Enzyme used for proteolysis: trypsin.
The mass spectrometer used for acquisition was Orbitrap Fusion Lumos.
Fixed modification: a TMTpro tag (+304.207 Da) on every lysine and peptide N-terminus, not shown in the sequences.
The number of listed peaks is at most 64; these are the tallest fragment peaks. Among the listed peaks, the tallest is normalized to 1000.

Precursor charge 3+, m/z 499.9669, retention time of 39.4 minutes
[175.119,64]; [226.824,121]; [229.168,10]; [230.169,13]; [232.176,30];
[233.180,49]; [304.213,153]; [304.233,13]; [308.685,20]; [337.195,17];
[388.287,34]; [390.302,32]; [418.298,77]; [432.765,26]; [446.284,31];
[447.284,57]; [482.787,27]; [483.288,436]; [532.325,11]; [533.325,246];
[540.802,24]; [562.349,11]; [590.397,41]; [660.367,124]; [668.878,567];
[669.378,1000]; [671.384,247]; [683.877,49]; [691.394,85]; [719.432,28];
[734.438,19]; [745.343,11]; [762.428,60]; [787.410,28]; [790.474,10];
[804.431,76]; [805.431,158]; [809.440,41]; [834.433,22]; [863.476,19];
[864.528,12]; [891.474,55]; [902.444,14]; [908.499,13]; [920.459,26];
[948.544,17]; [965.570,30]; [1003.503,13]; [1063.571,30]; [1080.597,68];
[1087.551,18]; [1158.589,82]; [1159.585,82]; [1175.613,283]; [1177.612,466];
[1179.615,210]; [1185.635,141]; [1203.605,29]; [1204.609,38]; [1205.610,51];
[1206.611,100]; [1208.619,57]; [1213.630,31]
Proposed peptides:
  IDTGAEKR, confident, 99%
Monoisotopic mass: 1496.8808 Da | Bond coverage: 7 of 7 | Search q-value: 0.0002 | Precursor neutral mass: 1496.879 Da | Residues whose order the peaks leave open: none
Fragment annotation: 483.288 [y_6++], 533.325 [b_2], 304.213 [y_2++], 691.394 [b_4], 418.298 [b_1], 1080.597 [y_7], 175.119 [y_1], 762.428 [b_5], 891.474 [b_6], 590.397 [y_2-NH3], 390.302 [a_1], 965.570 [y_6], 1063.571 [y_7-NH3], 719.432 [y_3-NH3], 432.765 [y_5++], 540.802 [y_7++], 863.476 [a_6], 734.438 [a_5], 948.544 [y_6-NH3], 864.528 [y_5], 790.474 [y_4-NH3]